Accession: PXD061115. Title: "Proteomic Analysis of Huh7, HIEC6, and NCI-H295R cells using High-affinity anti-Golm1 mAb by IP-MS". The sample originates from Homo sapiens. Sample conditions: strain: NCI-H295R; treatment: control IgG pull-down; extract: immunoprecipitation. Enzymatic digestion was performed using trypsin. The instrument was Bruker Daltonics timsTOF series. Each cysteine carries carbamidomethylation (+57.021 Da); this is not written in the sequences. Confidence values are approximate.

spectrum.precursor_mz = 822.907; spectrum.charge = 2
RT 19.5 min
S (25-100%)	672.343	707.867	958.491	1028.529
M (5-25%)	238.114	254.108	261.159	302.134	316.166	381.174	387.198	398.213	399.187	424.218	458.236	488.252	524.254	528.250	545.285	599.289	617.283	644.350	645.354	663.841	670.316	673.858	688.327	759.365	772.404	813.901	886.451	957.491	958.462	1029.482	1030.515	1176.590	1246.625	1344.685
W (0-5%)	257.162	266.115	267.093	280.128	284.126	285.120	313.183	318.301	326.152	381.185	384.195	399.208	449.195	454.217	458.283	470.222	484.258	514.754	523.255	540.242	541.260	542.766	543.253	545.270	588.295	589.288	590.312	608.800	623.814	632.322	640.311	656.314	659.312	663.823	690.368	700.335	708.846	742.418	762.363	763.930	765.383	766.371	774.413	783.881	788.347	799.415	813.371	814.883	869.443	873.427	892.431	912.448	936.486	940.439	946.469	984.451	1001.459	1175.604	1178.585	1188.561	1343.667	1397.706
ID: ETAPAFAANQVFHNK [99%]
Elemental formula: C74H109N21O22
Explained intensity: 65%
Source protein: Nuclear protein MDM1 (MDM1, Q8TC05)
Measured neutral mass: 1643.799 Da
Stretches of unproven order: E1-T2, N14-K15
Ions assigned: 261.159 y2 | 398.213 y3 | 545.285 y4 | 644.350 y5 | 772.404 y6 | 886.451 y7 | 957.491 y8 | 1028.529 y9 | 1175.604 y10 | 588.295 y10^2 | 1246.625 y11 | 623.814 y11^2 | 1343.667 y12 | 672.343 y12^2 | 707.867 y13^2 | 302.134 b3 | 399.187 b4 | 470.222 b5 | 617.283 b6 | 688.327 b7 | 759.365 b8 | 873.427 b9 | 1001.459 b10 | 381.185 y3-NH3 | 528.250 y4-NH3 | 869.443 y7-NH3 | 663.841 y12-NH3^2 | 1397.706 y13-NH3 | 284.126 b3-H2O | 381.174 b4-H2O | 599.289 b6-H2O | 670.316 b7-H2O | 984.451 b10-NH3 | 813.901 precursor-H2O^2 | 316.166 internal-PAF | 458.236 internal-PAFAA | 958.491 y8+i